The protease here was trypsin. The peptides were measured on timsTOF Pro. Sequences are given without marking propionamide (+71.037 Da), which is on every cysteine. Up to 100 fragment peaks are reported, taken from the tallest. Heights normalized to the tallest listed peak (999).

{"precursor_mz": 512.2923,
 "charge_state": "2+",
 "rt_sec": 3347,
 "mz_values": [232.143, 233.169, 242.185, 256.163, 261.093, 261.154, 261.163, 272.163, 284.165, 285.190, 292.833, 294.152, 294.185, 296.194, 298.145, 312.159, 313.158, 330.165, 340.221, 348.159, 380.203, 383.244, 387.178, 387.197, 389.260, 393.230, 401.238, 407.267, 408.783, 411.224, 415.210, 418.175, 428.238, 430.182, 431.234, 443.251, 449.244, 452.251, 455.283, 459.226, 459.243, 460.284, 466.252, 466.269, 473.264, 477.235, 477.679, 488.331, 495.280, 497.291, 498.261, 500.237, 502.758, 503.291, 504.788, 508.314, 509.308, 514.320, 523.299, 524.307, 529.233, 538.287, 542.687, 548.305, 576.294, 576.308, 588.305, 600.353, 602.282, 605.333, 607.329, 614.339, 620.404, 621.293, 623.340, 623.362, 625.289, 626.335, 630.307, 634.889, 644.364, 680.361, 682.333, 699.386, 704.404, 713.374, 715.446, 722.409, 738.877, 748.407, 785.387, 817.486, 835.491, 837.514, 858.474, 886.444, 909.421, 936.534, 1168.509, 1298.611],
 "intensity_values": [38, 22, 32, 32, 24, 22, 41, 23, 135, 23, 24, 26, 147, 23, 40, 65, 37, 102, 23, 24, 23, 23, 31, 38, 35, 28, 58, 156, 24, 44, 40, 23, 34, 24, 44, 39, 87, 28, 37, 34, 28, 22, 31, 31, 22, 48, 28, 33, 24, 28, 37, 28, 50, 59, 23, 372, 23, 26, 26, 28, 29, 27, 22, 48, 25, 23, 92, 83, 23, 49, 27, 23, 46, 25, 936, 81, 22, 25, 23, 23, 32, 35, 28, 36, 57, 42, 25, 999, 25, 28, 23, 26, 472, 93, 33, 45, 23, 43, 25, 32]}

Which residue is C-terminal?
K = lysine.

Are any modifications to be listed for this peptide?
Yep: deamidation on N5.

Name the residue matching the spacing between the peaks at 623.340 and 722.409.
Difference 99.069, in line with valine (V) (residue mass 99.068).

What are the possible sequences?
STLVN[+0.9840]TLFK (confidence 0.99)

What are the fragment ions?
* 722.409 = y6
* 623.340 = y5
* 835.491 = y7
* 508.314 = y4
* 407.267 = y3
* 294.185 = y2
* 284.165 = b3-H2O
* 330.165 = int N[+0.9840]TL
* 503.291 = precursor-H2O++
* 401.238 = b4
* 704.404 = y6-H2O
* 605.333 = y5-H2O
* 477.235 = int N[+0.9840]TLF
* 936.534 = y8
* 713.374 = b7-NH3
* 498.261 = b5-H2O
* 817.486 = y7-H2O

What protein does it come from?
Neuronal-specific septin-3 (SEPTIN3, Q9UH03), residues 75 to 83.